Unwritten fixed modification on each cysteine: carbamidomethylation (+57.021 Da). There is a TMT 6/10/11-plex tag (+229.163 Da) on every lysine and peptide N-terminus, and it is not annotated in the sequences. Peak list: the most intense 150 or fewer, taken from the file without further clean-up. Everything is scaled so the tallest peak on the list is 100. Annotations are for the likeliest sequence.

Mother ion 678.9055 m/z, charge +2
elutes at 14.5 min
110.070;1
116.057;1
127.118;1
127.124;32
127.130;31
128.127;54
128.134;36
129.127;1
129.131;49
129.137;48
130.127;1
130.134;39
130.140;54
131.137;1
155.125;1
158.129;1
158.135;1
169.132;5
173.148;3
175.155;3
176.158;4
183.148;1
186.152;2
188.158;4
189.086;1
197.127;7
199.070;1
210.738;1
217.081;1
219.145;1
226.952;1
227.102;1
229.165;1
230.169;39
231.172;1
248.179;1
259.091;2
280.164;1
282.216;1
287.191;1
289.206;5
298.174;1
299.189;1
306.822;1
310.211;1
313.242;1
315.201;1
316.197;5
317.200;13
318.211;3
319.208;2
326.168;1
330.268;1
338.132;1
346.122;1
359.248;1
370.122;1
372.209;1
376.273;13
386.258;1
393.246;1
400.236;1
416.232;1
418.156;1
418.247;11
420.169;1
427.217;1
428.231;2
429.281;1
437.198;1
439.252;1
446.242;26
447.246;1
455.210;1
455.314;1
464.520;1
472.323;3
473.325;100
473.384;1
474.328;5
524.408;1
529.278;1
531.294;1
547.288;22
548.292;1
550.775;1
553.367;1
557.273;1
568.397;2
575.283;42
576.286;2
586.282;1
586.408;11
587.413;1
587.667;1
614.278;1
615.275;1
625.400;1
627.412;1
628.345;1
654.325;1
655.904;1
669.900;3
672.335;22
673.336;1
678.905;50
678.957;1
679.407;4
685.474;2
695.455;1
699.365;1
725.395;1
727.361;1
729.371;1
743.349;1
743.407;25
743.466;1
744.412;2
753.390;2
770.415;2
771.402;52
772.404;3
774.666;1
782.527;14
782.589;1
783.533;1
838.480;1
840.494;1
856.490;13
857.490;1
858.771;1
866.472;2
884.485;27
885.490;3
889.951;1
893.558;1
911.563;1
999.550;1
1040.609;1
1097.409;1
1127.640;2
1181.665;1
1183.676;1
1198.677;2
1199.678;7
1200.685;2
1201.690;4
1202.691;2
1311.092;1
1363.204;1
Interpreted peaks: 376.273 y1+ +K; 473.325 y2+ +P; 586.408 y3+ +I; 685.474 y4+ +V; 782.527 y5+ +P; 911.563 y6+ +E; 1040.609 y7+ +E; 317.200 b1+ +S; 446.242 b2+ +E; 575.283 b3+ +E; 672.335 b4+ +P; 771.402 b5+ +V; 884.485 b6+ +I; 359.248 y1-NH3+; 455.314 y2-H2O+; 568.397 y3-H2O+; 893.558 y6-H2O+; 428.231 b2-H2O+; 557.273 b3-H2O+; 654.325 b4-H2O+; 753.390 b5-H2O+; 866.472 b6-H2O+; 289.206 a1+; 418.247 a2+; 547.288 a3+; 743.407 a5+; 856.490 a6+; 669.900 precursor-H2O++; 678.905 precursor++; 169.132 PV-CO internal; 197.127 PV internal; 227.102 EP internal; 259.091 EE internal; 310.211 PVI internal; 326.168 EPV internal; 439.252 EPVI internal; 455.210 EEPV internal; 230.169 intact tag; 127.124 tag reporter; 127.130 tag reporter; 128.127 tag reporter; 128.134 tag reporter; 129.127 tag reporter; 129.131 tag reporter; 129.137 tag reporter; 130.127 tag reporter; 130.134 tag reporter; 130.140 tag reporter; 131.137 tag reporter; 231.172 intact tag isotope; 447.246 b2+ isotope; 474.328 y2+ isotope; 548.292 a3+ isotope; 576.286 b3+ isotope; 587.413 y3+ isotope; 673.336 b4+ isotope; 679.407 precursor++ isotope; 744.412 a5+ isotope; 772.404 b5+ isotope; 783.533 y5+ isotope; 857.490 a6+ isotope; 885.490 b6+ isotope
Call: SEEPVIPK
Conf.: almost certain
Bonds covered: 7 of 7; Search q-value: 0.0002; Measured neutral mass: 1355.796 Da

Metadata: The proteins had been digested by trypsin. Tandem mass spectra were obtained by HCD.